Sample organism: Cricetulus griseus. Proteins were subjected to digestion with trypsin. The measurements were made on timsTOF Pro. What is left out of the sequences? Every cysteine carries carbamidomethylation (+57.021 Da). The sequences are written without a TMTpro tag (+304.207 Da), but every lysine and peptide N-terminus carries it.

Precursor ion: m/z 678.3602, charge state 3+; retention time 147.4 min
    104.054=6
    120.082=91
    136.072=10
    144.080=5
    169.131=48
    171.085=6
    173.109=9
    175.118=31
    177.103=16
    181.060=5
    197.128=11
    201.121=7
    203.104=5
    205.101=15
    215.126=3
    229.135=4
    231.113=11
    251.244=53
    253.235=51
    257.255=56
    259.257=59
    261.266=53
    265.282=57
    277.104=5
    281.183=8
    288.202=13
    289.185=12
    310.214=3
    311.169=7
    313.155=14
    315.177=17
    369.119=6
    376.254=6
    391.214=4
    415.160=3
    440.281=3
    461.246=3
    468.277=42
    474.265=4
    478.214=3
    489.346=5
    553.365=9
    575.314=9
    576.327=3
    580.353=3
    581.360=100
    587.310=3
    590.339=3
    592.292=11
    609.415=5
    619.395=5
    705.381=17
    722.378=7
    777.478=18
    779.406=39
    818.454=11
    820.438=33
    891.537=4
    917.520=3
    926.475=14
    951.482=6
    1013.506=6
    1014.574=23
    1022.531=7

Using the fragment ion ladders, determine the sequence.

Neutral precursor mass: 2032.059 Da, from m/z 678.3602 at charge 3+.

y ladder from the C-terminus, baseline water + proton = 19.018:
y1 175.118: +156.100 = R
y2 288.202: +113.084 = L/I
y? 474.265: +186.063 = possibly W, or A + D, or E + G
y? 575.314: +101.049 = T
y? 722.378: +147.064 = F
y? 779.406: +57.028 = G
y? 926.475: +147.069 = F
y? 1013.506: +87.031 = S
Interval from the last y ion to the full peptide (MH+): 1019.56 = an unread stretch

From the N-terminus, the b series, with one proton (1.007) as its origin:
b1 468.277: +467.270 = Y with the terminal +304.21
b2 581.360: +113.083 = L/I
b4 777.478: +196.118 = possibly P + V
b5 891.537: +114.059 = N

Joining the ladders at b 891.537 and y 1013.506: 129.03 = E

These steps get as far as YL<196.118>NESFGFT<186.063>LR, leaving the gaps open. Mass does not tell L from I, so L stands for either.

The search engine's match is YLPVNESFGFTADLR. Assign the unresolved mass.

PV weighs 196.121, for the gap of 196.118.
AD weighs 186.064, for the gap of 186.063.
Calculated mass 2032.059 Da; observed 2032.059 Da.

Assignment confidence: secure, 99%
Identified fragments:
175.118: y1
288.202: y2
474.265: y4
575.314: y5
722.378: y6
779.406: y7
926.475: y8
1013.506: y9
468.277: b1
581.360: b2
777.478: b4
891.537: b5
440.281: a1
553.365: a2
310.214: internal LPV
311.169: internal PVN
120.082: imm F